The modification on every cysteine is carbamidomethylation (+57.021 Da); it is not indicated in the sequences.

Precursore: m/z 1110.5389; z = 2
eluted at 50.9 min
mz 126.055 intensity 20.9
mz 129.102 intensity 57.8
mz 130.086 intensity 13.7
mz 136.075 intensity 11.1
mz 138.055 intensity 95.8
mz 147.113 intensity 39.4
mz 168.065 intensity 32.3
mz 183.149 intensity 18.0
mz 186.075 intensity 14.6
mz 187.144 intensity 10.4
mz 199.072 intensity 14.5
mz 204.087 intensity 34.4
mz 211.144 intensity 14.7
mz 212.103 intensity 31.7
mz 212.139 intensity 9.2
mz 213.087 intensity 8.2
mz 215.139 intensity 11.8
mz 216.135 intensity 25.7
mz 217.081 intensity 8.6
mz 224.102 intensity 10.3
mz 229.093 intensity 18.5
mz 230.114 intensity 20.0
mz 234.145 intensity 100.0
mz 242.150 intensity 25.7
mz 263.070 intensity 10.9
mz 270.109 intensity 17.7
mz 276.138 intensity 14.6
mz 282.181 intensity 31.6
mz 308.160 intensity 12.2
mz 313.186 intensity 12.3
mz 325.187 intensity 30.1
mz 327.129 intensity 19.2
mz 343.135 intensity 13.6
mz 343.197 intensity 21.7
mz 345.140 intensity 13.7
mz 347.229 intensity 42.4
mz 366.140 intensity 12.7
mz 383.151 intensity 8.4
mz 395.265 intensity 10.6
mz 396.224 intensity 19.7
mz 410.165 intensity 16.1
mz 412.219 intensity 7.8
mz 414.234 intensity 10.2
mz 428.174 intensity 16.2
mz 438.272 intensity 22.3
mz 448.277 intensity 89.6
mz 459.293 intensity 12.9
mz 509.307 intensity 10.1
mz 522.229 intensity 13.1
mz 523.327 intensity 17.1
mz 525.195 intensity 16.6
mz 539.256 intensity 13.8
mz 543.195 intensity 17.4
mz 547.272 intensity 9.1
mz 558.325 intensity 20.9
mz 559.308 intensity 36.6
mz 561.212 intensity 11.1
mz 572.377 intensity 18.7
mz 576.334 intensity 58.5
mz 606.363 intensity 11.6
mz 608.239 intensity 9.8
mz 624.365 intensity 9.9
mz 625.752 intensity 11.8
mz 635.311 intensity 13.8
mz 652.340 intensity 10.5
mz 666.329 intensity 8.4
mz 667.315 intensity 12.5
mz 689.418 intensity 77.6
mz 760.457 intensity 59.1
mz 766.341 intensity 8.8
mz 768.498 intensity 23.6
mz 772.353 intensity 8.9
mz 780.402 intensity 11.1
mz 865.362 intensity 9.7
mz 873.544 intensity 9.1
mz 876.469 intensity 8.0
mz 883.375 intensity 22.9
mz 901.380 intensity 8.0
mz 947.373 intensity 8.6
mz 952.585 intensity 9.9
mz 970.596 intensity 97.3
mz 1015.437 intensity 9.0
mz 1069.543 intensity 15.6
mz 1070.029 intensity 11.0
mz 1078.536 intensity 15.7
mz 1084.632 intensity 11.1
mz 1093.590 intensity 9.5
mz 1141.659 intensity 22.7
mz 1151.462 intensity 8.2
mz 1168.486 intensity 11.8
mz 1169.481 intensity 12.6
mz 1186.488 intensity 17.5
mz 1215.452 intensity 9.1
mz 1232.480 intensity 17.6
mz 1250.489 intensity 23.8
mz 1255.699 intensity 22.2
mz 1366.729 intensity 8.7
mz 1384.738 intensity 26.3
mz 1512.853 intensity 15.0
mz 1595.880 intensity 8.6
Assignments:
147.113,y1 +K
234.145,y2 +S
347.229,y3 +L
448.277,y4 +T
576.334,y5 +Q
689.418,y6 +L
760.457,y7 +A
873.544,y8 +L
970.596,y9 +P
1084.632,y10 +N
1141.659,y11 +G
1255.699,y12 +N
1384.738,y13 +E
1512.853,y14 +K
217.081,b2 +ES
345.140,b4 +AG
561.212,b6 +TD
1250.489,b12
625.752,b12 2+
766.341,b15 2+ +PLA
129.102,y1-H2O
130.086,y1-NH3
216.135,y2-H2O
558.325,y5-H2O
559.308,y5-NH3
952.585,y9-H2O
1366.729,y13-H2O
1595.880,y15-CH4SO
199.072,b2-H2O
270.109,b3-H2O
327.129,b4-H2O
428.174,b5-H2O
947.373,b9-H2O
1015.437,b10-CH4SO
1232.480,b12-H2O
183.149,internal PL-CO
187.144,internal TL-CO
211.144,internal PL
212.103,internal NP
215.139,internal TL
230.114,internal QT
242.150,internal LQ
263.070,internal DM(ox)
276.138,internal M(ox)K
282.181,internal PLA
313.186,internal ALQ
325.187,internal NPL
343.197,internal LQT
395.265,internal PLAL
396.224,internal NPLA
414.234,internal ALQT
523.327,internal PLALQ
Interpretation: ESAGTDM(ox)KENGNPLALQTLSK, highly likely
Theoretical neutral mass: 2219.0740 Da
Error: -4.8 ppm
Explained intensity: 64%
Protein: Lipoprotein (TDE_0186, Q73RA5)
Protein's organism: Treponema denticola
Stretches of unproven order: E1-S2, A3-G4, T5-D6

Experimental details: The origin of the sample is Treponema denticola ATCC 35405. Experimental condition: strain: ATCC 35405. Protease: trypsin. MS used: Q Exactive.